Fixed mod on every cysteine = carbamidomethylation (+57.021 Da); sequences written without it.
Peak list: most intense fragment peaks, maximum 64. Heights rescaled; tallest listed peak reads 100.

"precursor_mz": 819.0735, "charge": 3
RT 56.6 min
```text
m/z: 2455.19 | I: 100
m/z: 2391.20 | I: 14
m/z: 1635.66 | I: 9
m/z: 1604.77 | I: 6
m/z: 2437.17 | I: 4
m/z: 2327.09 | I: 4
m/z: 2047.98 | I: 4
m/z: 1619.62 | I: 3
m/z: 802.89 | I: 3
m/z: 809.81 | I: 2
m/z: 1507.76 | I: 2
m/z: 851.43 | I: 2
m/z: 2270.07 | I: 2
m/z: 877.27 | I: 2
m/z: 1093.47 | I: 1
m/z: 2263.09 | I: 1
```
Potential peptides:
  KGGEESQMYLIRPDPLSM(ox)PYK (60%)
  anything else (40%)
Precursor neutral mass: 2454.199 Da
Marked peaks:
- 802.89: b14(2+)
- 851.43: y7
- 1604.77: b14
- 2270.07: y19
- 2327.09: y20
- 2455.19: precursor

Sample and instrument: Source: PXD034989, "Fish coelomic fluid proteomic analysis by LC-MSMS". Proteolysis: trypsin. Spectra from timsTOF Pro.